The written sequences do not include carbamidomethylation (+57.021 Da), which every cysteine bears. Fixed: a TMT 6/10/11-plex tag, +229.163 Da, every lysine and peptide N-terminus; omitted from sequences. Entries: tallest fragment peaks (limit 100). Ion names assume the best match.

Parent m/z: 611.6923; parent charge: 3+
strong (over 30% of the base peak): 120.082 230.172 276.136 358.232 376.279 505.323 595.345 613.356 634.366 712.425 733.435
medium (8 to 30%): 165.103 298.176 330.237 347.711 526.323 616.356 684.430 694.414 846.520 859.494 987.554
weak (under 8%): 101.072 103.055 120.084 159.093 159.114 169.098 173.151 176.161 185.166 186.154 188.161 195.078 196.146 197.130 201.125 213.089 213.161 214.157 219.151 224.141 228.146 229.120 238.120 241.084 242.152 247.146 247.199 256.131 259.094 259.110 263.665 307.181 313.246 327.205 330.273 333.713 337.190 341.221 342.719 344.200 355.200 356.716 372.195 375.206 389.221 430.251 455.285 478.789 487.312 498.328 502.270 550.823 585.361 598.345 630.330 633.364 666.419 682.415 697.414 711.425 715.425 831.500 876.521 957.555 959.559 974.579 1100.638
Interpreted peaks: 376.279 -> y1+ +K; 505.323 -> y2+ +E; 634.366 -> y3+ +E; 733.435 -> y4+ +V; 846.520 -> y5+ +L; 974.579 -> y6+ +Q; 358.232 -> b1+ +Q; 455.285 -> b2+ +P; 526.323 -> b3+ +A; 613.356 -> b4+ +S; 712.425 -> b5+ +V; 859.494 -> b6+ +F; 987.554 -> b7+ +Q; 1100.638 -> b8+ +L; 487.312 -> y2-H2O+; 616.356 -> y3-H2O+; 715.425 -> y4-H2O+; 957.555 -> y6-NH3+; 478.789 -> y6-H2O++; 595.345 -> b4-H2O+; 694.414 -> b5-H2O+; 330.237 -> a1+; 498.328 -> a3+; 585.361 -> a4+; 684.430 -> a5+; 831.500 -> a6+; 959.559 -> a7+; 169.098 -> internal-PA; 185.166 -> internal-LV-CO; 201.125 -> internal-VE-CO; 213.161 -> internal-LV; 214.157 -> internal-QL-CO; 219.151 -> internal-VF-CO; 229.120 -> internal-VE; 238.120 -> internal-PAS-H2O; 241.084 -> internal-EE-H2O; 242.152 -> internal-QL; 247.146 -> internal-VF; 256.131 -> internal-PAS; 259.094 -> internal-EE; 276.136 -> internal-FQ; 341.221 -> internal-QLV; 355.200 -> internal-PASV; 375.206 -> internal-VFQ; 389.221 -> internal-FQL; 502.270 -> internal-PASVF; 630.330 -> internal-PASVFQ; 101.072 -> imm(Q); 120.082 -> imm(F); 230.172 -> intact tag
Potential peptides: {"QPASVFQLVEEK": "99%"}
Modifications: only the fixed ones
Elemental formula: C78[13C]8H139N17[15N]2O24
Monoisotopic mass: 1832.0449 Da
Mass error: +5.5 ppm
Cleavages seen: 11 of 11
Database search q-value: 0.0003
Observed mass: 1832.055 Da

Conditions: The sample under study is from Desulfitobacterium hafniense DCB-2. The sample: strain: DCB-2; material: cells; extract: OFF-Gel peptide fraction; fraction: 03. The protease used was trypsin. Fragment spectra were generated by HCD and measured on Orbitrap Fusion Lumos.